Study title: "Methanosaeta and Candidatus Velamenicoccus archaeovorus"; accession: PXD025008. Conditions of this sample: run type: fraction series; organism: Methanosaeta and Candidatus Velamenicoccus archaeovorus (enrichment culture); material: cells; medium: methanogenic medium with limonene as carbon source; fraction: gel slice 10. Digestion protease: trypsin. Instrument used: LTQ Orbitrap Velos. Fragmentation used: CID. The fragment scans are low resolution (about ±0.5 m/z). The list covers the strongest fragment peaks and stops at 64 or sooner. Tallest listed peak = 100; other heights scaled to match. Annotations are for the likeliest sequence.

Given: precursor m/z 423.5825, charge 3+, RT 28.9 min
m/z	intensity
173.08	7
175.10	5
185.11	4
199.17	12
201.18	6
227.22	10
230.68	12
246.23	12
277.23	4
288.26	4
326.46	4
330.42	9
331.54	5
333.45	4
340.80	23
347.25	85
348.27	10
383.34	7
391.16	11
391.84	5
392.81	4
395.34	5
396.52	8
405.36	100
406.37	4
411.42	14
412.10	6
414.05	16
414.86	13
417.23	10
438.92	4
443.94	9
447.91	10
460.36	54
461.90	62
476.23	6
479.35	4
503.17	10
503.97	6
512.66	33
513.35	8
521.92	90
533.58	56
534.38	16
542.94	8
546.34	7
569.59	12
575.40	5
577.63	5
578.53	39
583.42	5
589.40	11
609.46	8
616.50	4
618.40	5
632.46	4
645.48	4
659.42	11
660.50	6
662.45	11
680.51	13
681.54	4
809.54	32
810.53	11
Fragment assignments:
y1	175.10
y2	246.23
y3	347.25
y4	460.36
y4++	230.68
y5	589.40
y7++	395.34
y8++	443.94
y9++	521.92
y10++	578.53
b2	227.22
b3	383.34
b5	609.46
b6	680.51
b6++	340.80
b7	809.54
b7++	405.36
b8++	461.90
b9++	512.66
y10-H2O++	569.59
b6-H2O	662.45
b7-H2O++	396.52
a2	199.17
b6 isotope	681.54
b7 isotope	810.53
What it could be:
  LLRPEAEITAR (secure, 99%)
Modified residues: none; Monoisotopic mass: 1267.7248 Da; Error: +0.7 ppm; Explained intensity: 67%; Bond coverage: 10 of 10; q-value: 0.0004; Order not fixed by the main ion series: none